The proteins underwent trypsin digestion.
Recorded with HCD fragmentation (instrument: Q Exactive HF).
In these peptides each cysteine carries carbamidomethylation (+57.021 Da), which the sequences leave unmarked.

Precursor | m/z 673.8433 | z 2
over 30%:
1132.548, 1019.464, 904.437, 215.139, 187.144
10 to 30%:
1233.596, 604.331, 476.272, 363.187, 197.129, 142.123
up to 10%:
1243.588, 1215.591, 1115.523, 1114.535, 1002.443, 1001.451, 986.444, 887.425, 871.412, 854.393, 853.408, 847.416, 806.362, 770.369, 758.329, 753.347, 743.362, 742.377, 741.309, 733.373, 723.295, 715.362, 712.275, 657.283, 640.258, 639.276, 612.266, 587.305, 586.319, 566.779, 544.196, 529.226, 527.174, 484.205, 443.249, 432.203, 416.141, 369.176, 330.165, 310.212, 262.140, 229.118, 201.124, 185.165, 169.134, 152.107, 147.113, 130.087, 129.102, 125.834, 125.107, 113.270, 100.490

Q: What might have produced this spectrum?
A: ITIDGNEQLTDK - 99%

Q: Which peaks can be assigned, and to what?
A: 129.10 is y1-18; 130.09 is y1-17; 147.11 is y1; 187.14 is a2; 197.13 is b2-18; 201.12 is int ID-28; 215.14 is b2; 229.12 is int ID; 262.14 is y2; 310.21 is b3-18; 330.17 is int TID; 363.19 is y3; 416.14 is int DGNE; 443.25 is b4; 476.27 is y4; 566.78 is y10^2; 586.32 is y5-18; 587.31 is y5-17; 604.33 is y5; 715.36 is y6-18; 733.37 is y6; 743.36 is b7; 847.42 is y7; 853.41 is b8-18; 854.39 is b8-17; 871.41 is b8; 904.44 is y8; 1001.45 is y9-18; 1002.44 is y9-17; 1019.46 is y9; 1114.54 is y10-18; 1115.52 is y10-17; 1132.55 is y10; 1215.59 is y11-18; 1233.60 is y11

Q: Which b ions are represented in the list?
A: b2, b4, b7 and b8.

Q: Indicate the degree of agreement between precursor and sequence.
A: Compared with the calculated m/z (673.8435), the error amounts to -0.4 ppm.